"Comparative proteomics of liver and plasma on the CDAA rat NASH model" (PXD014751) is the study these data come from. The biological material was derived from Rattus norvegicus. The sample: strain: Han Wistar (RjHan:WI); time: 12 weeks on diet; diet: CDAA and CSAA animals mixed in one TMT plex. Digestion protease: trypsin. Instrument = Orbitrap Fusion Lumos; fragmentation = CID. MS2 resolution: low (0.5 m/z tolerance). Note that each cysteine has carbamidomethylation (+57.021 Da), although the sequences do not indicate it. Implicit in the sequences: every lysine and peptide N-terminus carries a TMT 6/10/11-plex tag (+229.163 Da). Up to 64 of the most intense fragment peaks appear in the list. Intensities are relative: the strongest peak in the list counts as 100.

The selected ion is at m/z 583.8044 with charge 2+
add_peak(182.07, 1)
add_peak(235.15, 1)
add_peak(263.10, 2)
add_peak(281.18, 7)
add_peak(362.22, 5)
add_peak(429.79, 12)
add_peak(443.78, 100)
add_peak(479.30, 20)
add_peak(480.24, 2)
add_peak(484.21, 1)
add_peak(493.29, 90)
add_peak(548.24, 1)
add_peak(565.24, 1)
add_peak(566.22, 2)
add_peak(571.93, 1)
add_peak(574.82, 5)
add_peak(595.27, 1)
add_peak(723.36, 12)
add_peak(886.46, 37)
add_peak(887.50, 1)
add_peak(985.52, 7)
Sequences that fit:
1) HIDGAYVY | firm
Modified residues: only the fixed ones
Chemical formula: C52[13C]4H80N11[15N]O15
Backbone bonds with an ion: 5 of 7
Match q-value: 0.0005
Species: Rattus norvegicus
Peaks accounted for:
mz,ion
443.78,b6++
493.29,b7++
886.46,b6+
723.36,b5+
281.18,y2+
985.52,b7+
362.22,b5++
574.82,precursor-H2O++
480.24,b2+
263.10,y2-H2O+
887.50,b6+ iso1
182.07,y1+
595.27,b3+